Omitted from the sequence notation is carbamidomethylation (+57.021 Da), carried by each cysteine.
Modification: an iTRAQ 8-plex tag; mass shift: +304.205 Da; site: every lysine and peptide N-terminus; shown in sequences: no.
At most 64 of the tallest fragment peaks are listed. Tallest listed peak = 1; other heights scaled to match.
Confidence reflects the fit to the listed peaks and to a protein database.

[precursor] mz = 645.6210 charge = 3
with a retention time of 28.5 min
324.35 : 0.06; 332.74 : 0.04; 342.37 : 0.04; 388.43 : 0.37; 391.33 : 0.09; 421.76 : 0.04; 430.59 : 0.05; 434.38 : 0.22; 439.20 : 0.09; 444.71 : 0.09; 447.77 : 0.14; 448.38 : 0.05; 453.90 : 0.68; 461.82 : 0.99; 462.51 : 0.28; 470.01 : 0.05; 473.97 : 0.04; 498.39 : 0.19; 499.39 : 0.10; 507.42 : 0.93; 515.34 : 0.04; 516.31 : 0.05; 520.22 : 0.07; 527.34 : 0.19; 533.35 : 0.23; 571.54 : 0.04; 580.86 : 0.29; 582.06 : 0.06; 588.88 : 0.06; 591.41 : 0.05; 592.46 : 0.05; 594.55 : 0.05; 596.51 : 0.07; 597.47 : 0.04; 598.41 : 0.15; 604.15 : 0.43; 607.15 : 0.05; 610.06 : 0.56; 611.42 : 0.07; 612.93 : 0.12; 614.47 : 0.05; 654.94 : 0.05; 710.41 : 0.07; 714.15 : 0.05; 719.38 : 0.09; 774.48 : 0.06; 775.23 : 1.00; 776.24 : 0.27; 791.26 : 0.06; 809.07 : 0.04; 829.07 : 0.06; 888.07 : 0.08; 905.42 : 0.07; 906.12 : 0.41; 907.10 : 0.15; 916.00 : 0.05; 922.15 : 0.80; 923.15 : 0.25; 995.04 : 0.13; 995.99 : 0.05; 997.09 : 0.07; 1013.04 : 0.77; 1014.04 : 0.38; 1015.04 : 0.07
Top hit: EVNQFPSDSECM(+31.99)R
Posterior probability: 0.90
Chemical formula: C71[13C]7H123N22[15N]O30S2
Calculated monoisotopic mass: 1933.8453 Da
Precursor error: -2.1 ppm
Explained intensity: 37%
Cleavages seen: 8 of 12
Order not fixed by the main ion series: N3-Q4, P6-S7, C11-R13
Ions assigned: 434.38: b1 | 461.82: b5++ | 498.39: y8-H2O++ or y3 | 507.42: y8++ | 515.34: b2-H2O | 533.35: b2 | 580.86: y9++ | 611.42: b8++ | 654.94: b9++ | 714.15: y5 | 719.38: b10++ | 775.23: b4 | 776.24: b4 iso1 | 829.07: y6 | 905.42: b5-NH3

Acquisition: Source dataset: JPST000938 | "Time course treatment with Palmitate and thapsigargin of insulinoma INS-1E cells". The sample was sourced from Rattus rattus. Protein cleavage by trypsin. Run on LTQ Orbitrap Velos, fragmented with CID. Fragment masses are of low resolution, good to about 0.5 m/z.